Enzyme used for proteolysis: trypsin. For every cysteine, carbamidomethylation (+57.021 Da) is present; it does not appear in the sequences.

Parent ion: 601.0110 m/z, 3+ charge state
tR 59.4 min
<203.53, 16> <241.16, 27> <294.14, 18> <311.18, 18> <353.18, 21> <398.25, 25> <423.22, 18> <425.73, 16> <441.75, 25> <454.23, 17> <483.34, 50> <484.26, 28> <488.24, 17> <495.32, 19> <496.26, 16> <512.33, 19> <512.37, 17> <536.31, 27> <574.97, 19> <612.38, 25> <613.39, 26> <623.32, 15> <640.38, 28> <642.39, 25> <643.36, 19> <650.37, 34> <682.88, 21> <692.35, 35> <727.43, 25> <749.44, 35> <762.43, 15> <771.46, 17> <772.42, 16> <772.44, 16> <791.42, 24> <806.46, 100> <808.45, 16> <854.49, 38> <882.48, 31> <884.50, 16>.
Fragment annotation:
y7: 806.46
a7: 854.49
y6: 749.44
y5: 650.37
b7: 882.48
b5: 640.38
y4: 536.31
b3: 398.25
b7^2: 441.75
a5: 612.38
Candidates:
* IRQLENQLGVNLFTR 0.99
Formula: C79H133N25O23; Matched intensity: 37%; Bonds covered: 7 of 14; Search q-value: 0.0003; Measured neutral mass: 1800.011 Da